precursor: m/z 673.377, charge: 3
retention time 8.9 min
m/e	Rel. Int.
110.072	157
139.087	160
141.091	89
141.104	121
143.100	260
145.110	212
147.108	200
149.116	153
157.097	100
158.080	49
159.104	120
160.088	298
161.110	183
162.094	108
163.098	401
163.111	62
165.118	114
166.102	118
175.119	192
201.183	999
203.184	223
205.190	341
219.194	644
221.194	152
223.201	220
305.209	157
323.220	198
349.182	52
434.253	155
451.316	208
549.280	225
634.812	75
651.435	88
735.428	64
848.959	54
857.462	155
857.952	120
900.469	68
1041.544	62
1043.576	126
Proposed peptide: (itraq8)-EDSNRPGAHVTVK(itraq8) [good, 90%]
Modified residues: an iTRAQ 8-plex tag on the N-terminus and an iTRAQ 8-plex tag on K13; Theoretical neutral mass: 2017.1166 Da; Matched intensity: 15%; Cleavages seen: 5 of 12; Observed mass: 2017.109 Da
Peak annotations: b2 at 549.280 | y1 at 451.316 | immonium H at 110.072 | intact tag at 305.209 | b1 at 434.253 | y3 at 651.435 | b9++ at 634.812 | y11++ at 735.428

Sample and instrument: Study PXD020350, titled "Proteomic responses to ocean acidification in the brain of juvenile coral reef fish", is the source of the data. Taxon: Acanthochromis polyacanthus. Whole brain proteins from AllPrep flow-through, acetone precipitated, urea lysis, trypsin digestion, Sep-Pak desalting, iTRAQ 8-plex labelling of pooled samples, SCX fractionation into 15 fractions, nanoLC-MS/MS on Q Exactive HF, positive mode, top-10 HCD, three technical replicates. Digestion enzyme: trypsin. Instrument used: Q Exactive HF.